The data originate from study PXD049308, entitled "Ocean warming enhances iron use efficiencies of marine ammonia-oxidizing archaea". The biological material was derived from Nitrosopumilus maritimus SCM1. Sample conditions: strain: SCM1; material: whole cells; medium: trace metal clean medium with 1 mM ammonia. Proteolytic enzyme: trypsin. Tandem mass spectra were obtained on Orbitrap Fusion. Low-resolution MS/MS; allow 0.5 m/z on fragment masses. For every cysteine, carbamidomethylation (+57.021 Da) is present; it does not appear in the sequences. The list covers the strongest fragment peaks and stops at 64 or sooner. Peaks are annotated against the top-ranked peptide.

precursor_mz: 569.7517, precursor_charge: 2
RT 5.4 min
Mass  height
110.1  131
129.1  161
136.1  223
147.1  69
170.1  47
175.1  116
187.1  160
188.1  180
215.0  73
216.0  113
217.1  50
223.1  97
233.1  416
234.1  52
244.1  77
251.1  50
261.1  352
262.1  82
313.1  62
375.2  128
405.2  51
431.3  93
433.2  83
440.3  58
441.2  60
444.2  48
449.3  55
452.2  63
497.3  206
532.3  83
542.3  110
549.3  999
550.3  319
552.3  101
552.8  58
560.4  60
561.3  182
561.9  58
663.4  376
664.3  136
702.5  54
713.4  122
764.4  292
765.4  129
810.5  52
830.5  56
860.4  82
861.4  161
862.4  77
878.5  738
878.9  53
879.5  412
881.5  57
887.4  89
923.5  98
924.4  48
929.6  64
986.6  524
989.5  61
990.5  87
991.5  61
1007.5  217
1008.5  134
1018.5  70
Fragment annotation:
- y1 +R, 175.1
- y3 +NY, 452.2
- y4 +P, 549.3
- y5 +N, 663.4
- y6 +T, 764.4
- y7 +N, 878.5
- y8 +E, 1007.5
- b2 +ME, 261.1
- b3 +N, 375.2
- y4-NH3, 532.3
- y7-H2O, 860.4
- y7-NH3, 861.4
- y8-H2O, 989.5
- y8-NH3, 990.5
- b2-NH3, 244.1
- a2, 233.1
- immonium Y, 136.1
- y4 M+1, 550.3
- y5 M+1, 664.3
- y6 M+1, 765.4
- y7-NH3 M+1, 862.4
- y8-NH3 M+1, 991.5
- y8 M+1, 1008.5
Ranking: {"MENTNPNYR": "99%"}
Mods: none | Molecular formula: C46H71N15O17S | Monoisotopic mass: 1137.4873 Da | Share of listed intensity explained: 56% | From protein: Uncharacterized protein (Nmar_0917, A9A2A2) | Measured neutral mass: 1137.489 Da | Residues the ladder does not order: N7-Y8